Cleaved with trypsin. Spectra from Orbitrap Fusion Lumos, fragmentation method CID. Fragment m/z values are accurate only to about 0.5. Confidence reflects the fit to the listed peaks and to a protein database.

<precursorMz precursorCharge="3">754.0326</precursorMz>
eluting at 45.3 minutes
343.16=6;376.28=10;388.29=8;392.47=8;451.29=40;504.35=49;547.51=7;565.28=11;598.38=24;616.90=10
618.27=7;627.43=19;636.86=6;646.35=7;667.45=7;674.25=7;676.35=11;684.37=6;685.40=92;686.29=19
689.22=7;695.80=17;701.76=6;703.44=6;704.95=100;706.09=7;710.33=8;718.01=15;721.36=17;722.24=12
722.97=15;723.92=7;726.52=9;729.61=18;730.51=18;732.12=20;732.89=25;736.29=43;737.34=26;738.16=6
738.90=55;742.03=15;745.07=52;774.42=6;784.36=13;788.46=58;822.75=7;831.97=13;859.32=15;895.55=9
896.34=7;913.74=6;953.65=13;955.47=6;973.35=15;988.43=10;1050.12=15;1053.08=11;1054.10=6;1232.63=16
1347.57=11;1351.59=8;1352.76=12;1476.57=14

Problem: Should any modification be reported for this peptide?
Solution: Yes, the peptide bears a TMTpro tag on the N-terminus, oxidation on M13 and a TMTpro tag on K14.

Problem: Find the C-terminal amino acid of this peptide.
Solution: That is lysine (K).

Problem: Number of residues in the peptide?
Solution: 14 residues.

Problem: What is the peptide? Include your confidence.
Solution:
1. (tmtpro)-AQPEEEDEDEVSM(ox)K(tmtpro), 99%

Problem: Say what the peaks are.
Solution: 343.16 [y(3)++], 376.28 [b(1)], 451.29 [y(1)], 504.35 [b(2)], 598.38 [y(2)], 616.90 [b(8)++], 636.86 [y(8)++], 667.45 [y(3)-H2O], 674.25 [b(9)++], 685.40 [y(3)], 686.29 [y(3) iso1], 738.90 [b(10)++], 784.36 [y(4)], 788.46 [b(11)++], 831.97 [b(12)++], 859.32 [b(5)], 895.55 [y(5)-H2O], 988.43 [b(6)], 1232.63 [b(8)], 1347.57 [b(9)], 1476.57 [b(10)]

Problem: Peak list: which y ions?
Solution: y1, y2, y3, y4 and y8.

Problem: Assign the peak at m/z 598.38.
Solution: The ion observed at m/z 598.38 is y(2). It represents the last 2 residues (MK), charge 1+.